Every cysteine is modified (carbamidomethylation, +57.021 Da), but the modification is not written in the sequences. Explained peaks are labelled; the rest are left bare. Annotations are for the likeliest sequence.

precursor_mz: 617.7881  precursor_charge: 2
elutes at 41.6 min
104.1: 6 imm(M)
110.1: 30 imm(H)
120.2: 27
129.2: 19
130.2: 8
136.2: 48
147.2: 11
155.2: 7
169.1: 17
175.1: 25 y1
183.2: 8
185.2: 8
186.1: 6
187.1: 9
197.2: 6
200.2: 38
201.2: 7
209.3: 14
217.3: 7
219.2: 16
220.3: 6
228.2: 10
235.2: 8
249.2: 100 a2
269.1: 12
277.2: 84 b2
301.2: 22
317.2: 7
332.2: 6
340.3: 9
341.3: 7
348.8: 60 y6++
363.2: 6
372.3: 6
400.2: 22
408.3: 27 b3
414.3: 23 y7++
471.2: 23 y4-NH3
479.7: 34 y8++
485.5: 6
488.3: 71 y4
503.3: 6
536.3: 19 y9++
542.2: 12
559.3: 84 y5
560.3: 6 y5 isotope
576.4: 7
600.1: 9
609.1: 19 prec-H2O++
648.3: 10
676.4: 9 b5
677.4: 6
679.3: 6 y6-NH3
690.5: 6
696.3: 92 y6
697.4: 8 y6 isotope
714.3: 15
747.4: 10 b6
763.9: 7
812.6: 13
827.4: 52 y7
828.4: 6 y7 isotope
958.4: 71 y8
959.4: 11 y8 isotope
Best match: YIMMHAPSER, probability 99%
Mods: none
Elemental formula: C53H83N15O15S2
Mass error: -1.5 ppm
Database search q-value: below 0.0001
Observed mass: 1233.562 Da
Order taken from the database: P7-E9

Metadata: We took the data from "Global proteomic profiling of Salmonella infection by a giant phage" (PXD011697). The biological source of the sample is Salmonella phage SPN3US. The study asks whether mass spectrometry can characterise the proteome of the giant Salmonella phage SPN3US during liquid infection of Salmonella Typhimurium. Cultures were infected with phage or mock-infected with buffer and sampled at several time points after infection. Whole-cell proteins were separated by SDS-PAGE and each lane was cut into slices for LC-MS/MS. Experimental condition: material: cells; medium: M9CA medium with glucose. Digestion enzyme: trypsin. For these measurements the instrument was Orbitrap Fusion Lumos. Low-resolution MS/MS; allow 0.5 m/z on fragment masses.